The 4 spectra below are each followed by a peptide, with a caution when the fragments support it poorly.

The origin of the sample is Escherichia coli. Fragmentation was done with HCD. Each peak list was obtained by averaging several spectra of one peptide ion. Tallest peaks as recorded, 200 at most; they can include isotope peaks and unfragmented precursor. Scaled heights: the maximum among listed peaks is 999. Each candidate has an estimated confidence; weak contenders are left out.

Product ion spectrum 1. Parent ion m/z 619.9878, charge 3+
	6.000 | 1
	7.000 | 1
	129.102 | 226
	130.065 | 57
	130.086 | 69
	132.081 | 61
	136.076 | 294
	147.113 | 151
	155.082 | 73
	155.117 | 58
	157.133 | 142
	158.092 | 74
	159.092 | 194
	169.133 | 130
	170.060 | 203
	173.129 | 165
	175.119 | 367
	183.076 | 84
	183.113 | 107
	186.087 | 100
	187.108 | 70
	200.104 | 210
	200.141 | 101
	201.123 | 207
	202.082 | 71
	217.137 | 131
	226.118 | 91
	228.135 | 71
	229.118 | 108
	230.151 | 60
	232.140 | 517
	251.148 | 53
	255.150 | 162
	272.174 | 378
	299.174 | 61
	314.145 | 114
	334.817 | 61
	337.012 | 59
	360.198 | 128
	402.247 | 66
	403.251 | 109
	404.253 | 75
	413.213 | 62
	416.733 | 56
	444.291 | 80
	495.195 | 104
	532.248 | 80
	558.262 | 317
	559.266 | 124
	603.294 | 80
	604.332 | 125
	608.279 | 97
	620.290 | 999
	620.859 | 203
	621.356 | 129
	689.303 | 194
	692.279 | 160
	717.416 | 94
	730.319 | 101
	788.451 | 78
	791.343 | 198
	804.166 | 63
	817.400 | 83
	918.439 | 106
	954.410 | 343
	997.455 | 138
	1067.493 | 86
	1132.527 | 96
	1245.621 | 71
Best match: LSNAQVIDVTKMPNN(deam)GR (confidence 98%)
Theoretical neutral mass: 1856.9414 Da
Bond coverage: 8 of 16
What each peak is:
- 158.092: y1-17
- 173.129: a2
- 175.119: y1
- 183.113: b2-18
- 201.123: b2
- 232.140: y2
- 299.174: int AQV
- 314.145: int NAQ
- 413.213: int NAQV
- 558.262: y5
- 559.266: y5 iso1
- 689.303: y6
- 817.400: y7
- 918.439: y8
- 1245.621: y11

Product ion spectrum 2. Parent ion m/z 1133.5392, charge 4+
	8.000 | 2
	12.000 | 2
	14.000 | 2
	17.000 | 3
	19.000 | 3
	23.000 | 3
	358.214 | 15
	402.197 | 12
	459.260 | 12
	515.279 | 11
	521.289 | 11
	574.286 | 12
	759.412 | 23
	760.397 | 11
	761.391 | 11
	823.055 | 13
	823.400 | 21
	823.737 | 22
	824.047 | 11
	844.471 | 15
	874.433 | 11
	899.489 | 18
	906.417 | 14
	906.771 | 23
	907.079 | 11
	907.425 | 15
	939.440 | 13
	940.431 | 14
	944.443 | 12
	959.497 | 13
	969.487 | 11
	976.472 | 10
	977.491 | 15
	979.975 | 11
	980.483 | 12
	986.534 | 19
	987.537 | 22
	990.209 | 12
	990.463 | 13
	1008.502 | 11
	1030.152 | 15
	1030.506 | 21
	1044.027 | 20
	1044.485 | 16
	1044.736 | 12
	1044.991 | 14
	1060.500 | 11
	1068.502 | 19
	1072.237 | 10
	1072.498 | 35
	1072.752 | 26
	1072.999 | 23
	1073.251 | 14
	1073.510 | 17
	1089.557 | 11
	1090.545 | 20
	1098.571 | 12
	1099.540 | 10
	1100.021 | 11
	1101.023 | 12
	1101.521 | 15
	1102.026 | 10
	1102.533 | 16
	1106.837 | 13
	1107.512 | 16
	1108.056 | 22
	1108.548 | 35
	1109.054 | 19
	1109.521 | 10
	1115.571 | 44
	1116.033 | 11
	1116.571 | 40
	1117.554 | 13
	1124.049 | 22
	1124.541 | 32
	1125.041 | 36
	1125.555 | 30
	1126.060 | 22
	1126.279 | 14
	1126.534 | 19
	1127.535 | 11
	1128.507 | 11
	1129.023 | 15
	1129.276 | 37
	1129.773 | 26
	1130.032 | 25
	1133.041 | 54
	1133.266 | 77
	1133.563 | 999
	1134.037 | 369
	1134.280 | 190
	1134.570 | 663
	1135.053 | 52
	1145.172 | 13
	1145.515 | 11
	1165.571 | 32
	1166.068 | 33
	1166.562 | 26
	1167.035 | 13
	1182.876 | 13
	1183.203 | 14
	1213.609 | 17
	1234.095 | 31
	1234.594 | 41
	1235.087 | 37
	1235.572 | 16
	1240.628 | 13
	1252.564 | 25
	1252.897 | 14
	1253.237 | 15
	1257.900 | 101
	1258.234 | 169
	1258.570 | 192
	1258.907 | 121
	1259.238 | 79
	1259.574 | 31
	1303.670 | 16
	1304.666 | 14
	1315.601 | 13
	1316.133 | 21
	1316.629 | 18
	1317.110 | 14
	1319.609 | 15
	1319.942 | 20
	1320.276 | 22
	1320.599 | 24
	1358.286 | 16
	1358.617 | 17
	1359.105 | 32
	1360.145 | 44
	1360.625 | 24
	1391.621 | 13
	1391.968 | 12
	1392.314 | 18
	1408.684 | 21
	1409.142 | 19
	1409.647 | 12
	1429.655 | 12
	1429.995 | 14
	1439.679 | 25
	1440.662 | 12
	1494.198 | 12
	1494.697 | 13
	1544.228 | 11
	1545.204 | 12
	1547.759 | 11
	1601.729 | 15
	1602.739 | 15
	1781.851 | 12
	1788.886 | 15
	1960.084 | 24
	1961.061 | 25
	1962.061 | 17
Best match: MILTDGKPEIDDDTGLVSYHDQQGNAMQIN(deam)RDDVSQIIER (confidence 55%) / MILTDGKPEIDDDTGLVSYHDQQGN(deam)AMQINRDDVSQIIER (confidence 40%)
Too few site-determining ions to place the modification firmly.
What each peak is, taking the likeliest candidate:
- 358.214: b3
- 402.197: int TDGK
- 459.260: b4
- 574.286: b5
- 759.412: b7
- 823.400: y21^3
- 823.737: y21^3 iso1
- 844.471: y7
- 906.771: y23^3
- 907.425: b17^2
- 959.497: y8
- 977.491: y25^3
- 1030.152: y27^3
- 1044.485: y18^2
- 1044.991: y18^2 iso1
- 1068.502: y28^3
- 1072.498: y38^4
- 1072.752: y38^4 iso1
- 1072.999: y38^4 iso2
- 1073.251: y38^4 iso3
- 1098.571: b10
- 1099.540: y19-18^2
- 1100.021: y19-17^2
- 1101.023: b20^2
- 1101.521: b20^2 iso1
- 1102.026: b20^2 iso2
- 1102.533: b20^2 iso3
- 1106.837: y29^3
- 1108.548: y19^2
- 1109.054: y19^2 iso1
- 1129.023: precursor-18^4
- 1129.276: precursor-17^4
- 1145.172: y30^3
- 1145.515: y30^3 iso1
- 1182.876: y31^3
- 1183.203: y31^3 iso1
- 1213.609: b11
- 1316.133: y22^2
- 1316.629: y22^2 iso1
- 1317.110: y22^2 iso2
- 1358.286: y36^3
- 1358.617: y36^3 iso1
- 1409.142: y24^2
- 1409.647: y24^2 iso1
- 1429.655: y38^3
- 1429.995: y38^3 iso1
- 1494.198: y26^2
- 1494.697: y26^2 iso1
- 1601.729: b15
- 1602.739: b15 iso1
- 1788.886: y15

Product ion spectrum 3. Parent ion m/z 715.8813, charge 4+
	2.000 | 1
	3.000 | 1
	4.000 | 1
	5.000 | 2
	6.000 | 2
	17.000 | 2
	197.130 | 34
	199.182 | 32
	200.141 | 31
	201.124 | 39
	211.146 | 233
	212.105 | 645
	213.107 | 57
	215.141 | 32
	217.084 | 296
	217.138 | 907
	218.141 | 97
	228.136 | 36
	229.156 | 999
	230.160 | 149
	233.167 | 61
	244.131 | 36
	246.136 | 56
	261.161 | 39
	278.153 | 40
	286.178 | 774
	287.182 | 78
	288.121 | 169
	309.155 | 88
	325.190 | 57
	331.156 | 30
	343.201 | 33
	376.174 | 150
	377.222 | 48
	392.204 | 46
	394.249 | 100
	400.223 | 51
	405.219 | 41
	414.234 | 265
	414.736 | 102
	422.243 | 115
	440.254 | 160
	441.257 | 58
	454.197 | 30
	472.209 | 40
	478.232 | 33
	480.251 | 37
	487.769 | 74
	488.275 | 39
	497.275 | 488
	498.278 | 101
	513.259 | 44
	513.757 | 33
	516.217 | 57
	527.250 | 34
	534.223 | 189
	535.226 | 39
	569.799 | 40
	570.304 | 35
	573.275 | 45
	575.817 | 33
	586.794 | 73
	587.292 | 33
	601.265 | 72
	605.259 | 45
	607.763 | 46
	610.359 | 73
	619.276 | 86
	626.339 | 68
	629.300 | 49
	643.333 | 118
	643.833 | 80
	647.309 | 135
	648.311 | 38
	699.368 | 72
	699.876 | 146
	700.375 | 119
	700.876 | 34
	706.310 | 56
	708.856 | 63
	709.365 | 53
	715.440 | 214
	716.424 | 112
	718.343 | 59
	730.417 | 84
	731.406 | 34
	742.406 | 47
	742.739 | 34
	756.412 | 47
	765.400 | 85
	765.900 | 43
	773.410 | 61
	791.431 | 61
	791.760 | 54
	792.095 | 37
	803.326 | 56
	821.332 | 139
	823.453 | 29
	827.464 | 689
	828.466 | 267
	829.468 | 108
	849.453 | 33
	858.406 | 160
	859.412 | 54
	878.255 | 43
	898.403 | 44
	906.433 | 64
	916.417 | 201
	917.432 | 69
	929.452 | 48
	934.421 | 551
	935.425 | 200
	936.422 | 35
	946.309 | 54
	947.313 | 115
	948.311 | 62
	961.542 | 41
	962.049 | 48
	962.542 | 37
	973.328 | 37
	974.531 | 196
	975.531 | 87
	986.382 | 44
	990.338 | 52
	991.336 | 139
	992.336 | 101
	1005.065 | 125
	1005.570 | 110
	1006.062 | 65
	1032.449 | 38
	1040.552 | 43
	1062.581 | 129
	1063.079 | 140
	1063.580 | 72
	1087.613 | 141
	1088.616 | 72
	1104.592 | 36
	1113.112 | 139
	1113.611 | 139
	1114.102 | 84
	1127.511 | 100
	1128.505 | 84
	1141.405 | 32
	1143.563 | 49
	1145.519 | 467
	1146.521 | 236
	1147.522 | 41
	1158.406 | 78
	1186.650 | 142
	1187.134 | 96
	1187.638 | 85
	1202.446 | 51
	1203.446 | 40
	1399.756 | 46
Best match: MIMLFTN(deam)SHTIRDVILFPAMRPQK (confidence 90%)
Theoretical neutral mass: 2859.4962 Da
Bond coverage: 10 of 23
What each peak is:
- 217.138: a2
- 218.141: a2 iso1
- 376.174: b3
- 392.204: int MLF
- 414.234: y7^2
- 414.736: y7^2 iso1
- 487.769: y8^2
- 488.275: y8^2 iso1
- 513.259: int MRPQ
- 730.417: y6
- 742.406: y19^3
- 742.739: y19^3 iso1
- 791.431: y20^3
- 791.760: y20^3 iso1
- 792.095: y20^3 iso2
- 827.464: y7
- 828.466: y7 iso1
- 829.468: y7 iso2
- 961.542: y16^2
- 962.049: y16^2 iso1
- 962.542: y16^2 iso2
- 974.531: y8
- 975.531: y8 iso1
- 1005.065: y17^2
- 1005.570: y17^2 iso1
- 1006.062: y17^2 iso2
- 1062.581: y18^2
- 1063.079: y18^2 iso1
- 1063.580: y18^2 iso2
- 1087.613: y9
- 1088.616: y9 iso1
- 1104.592: y19-17^2
- 1113.112: y19^2
- 1113.611: y19^2 iso1
- 1114.102: y19^2 iso2
- 1186.650: y20^2
- 1187.134: y20^2 iso1
- 1187.638: y20^2 iso2

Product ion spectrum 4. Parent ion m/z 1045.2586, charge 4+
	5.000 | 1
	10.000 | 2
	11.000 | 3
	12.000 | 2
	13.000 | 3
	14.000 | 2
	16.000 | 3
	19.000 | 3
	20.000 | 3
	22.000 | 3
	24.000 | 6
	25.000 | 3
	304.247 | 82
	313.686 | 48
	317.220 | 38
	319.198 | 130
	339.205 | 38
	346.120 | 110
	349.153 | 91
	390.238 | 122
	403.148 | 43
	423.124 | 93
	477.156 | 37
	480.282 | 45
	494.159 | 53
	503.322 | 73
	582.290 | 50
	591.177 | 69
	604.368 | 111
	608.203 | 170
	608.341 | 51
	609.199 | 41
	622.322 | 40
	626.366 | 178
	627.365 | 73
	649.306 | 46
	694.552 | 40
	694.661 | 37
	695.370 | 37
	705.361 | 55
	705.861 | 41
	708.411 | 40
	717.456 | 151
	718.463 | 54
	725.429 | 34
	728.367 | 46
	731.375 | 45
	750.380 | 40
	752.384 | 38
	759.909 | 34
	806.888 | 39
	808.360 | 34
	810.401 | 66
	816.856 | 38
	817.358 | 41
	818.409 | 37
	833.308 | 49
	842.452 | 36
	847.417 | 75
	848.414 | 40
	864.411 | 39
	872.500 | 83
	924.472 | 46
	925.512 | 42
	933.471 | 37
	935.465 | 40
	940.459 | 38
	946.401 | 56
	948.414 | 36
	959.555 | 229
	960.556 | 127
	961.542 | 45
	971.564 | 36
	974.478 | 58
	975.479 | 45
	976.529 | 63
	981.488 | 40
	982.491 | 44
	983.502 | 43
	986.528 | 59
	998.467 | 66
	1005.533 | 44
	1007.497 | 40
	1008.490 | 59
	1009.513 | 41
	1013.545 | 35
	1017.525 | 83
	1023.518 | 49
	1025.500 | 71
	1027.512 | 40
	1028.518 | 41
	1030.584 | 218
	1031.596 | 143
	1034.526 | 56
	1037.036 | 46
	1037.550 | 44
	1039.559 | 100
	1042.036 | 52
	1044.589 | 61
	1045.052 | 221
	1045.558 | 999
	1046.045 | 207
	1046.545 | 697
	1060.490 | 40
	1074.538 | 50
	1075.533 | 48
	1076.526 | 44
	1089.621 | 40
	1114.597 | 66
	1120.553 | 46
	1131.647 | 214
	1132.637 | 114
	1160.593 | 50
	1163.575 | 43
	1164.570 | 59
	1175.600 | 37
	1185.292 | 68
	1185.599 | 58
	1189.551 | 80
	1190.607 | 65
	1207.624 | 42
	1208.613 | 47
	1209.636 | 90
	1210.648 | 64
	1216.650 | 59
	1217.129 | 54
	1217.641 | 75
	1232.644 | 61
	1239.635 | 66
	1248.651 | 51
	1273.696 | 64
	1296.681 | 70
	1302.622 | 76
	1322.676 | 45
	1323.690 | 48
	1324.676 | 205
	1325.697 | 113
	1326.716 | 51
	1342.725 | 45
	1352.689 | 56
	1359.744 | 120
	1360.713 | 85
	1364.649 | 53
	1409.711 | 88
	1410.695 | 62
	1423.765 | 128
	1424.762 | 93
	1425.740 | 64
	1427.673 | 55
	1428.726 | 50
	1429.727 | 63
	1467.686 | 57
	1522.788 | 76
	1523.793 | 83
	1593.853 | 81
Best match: MMC(cam)ANPQLNELDN(deam)TISEMLKEGAQVDLTANQLTLATAK (confidence 50%) / MMC(cam)ANPQLN(deam)ELDNTISEMLKEGAQVDLTANQLTLATAK (confidence 35%)
Too few site-determining ions to place the modification firmly.
What each peak is, taking the likeliest candidate:
- 319.198: y3
- 339.205: int PQL
- 346.120: int C(cam)AN
- 390.238: y4
- 423.124: b3
- 477.156: int MC(cam)AN
- 480.282: y9^2
- 494.159: b4
- 503.322: y5
- 582.290: int PQLNE
- 591.177: b5-17
- 604.368: y6
- 608.203: b5
- 609.199: b5 iso1
- 695.370: int PQLNEL
- 717.456: y7
- 718.463: y7 iso1
- 833.308: b7
- 946.401: b8
- 959.555: y9
- 960.556: y9 iso1
- 986.528: y19^2
- 1030.584: y10
- 1031.596: y10 iso1
- 1114.597: y11-17
- 1131.647: y11
- 1132.637: y11 iso1
- 1207.624: y23-18^2
- 1216.650: y23^2
- 1323.690: y25^2
- 1342.725: y13-17
- 1359.744: y13
- 1429.727: y27-18^2
- 1467.686: b26^2